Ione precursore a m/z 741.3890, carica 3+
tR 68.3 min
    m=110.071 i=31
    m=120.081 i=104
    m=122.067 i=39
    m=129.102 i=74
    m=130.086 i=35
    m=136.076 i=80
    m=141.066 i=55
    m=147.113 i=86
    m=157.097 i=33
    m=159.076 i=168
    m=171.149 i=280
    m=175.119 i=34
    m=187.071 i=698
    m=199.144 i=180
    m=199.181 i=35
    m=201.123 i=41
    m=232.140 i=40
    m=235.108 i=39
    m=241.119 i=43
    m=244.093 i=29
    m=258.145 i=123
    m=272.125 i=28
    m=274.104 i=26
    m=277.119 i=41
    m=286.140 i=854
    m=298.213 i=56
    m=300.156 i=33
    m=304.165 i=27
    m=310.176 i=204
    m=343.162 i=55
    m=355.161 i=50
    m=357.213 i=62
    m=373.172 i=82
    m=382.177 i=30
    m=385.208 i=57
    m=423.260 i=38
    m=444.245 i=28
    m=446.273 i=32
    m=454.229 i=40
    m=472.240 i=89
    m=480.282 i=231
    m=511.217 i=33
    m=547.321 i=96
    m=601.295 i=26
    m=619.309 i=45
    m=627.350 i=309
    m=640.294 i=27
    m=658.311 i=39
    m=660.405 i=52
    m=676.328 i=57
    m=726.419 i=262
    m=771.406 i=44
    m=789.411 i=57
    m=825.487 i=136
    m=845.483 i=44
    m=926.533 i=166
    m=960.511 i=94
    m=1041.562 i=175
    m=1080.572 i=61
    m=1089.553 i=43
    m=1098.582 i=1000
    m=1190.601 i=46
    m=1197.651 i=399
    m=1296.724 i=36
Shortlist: {"VVVITGFQGMTEN[+0.9840]GQITTLGR": 0.99}
PTMs: deamidation on N13; Elemental formula: C96H160N26O32S; Calculated monoisotopic mass: 2221.1413 Da; Precursor mass error: +1.8 ppm; Species: Dehalobacter restrictus; Residues whose order the peaks leave open: I4-M10, G14-Q15, T18-L19
Fragment matches: {"120.081": "immonium F", "171.149": "a2", "175.119": "y1", "199.144": "b2", "232.140": "y2", "298.213": "b3", "446.273": "y4", "547.321": "y5", "660.405": "y6", "845.483": "y8", "960.511": "y9", "1089.553": "y10", "1190.601": "y11"}

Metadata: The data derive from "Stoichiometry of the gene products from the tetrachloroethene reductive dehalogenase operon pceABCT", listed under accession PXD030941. The analysed material came from Dehalobacter restrictus. The digesting enzyme was trypsin. Fragmentation by HCD; spectra measured on Orbitrap Exploris 480.